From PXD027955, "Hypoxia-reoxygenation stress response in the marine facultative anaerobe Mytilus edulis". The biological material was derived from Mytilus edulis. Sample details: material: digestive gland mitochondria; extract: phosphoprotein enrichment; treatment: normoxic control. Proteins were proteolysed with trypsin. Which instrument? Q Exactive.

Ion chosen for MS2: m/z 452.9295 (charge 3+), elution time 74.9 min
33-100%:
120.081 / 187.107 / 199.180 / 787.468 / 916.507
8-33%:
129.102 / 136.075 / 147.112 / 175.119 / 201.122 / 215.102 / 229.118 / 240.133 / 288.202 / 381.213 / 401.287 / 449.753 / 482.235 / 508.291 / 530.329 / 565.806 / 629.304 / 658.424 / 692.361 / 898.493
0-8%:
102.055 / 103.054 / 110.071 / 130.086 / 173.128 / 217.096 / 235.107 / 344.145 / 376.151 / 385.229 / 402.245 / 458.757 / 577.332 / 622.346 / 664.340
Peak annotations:
- 175.119: y1 +R
- 288.202: y2 +L
- 401.287: y3 +I
- 530.329: y4 +E
- 658.424: y5 +K
- 787.468: y6 +E
- 916.507: y7 +E
- 458.757: y7(2+)
- 508.291: y8(2+) +V
- 565.806: y9(2+) +D
- 622.346: y10(2+) +I
- 385.229: y6-H2O(2+)
- 898.493: y7-H2O
- 449.753: y7-H2O(2+)
- 199.180: a2
- 187.107: int(DV-CO)
- 201.122: int(ID-CO)
- 215.102: int(DV)
- 229.118: int(ID)
- 344.145: int(DVE)
- 102.055: Imm-E
Peptide call: LIDVEEKEILR (confident, 99%)
Monoisotopic mass: 1355.7660 Da | Precursor mass error: +0.5 ppm | Matched intensity: 62% | Bond coverage: 10 of 10 | Precursor neutral mass: 1355.767 Da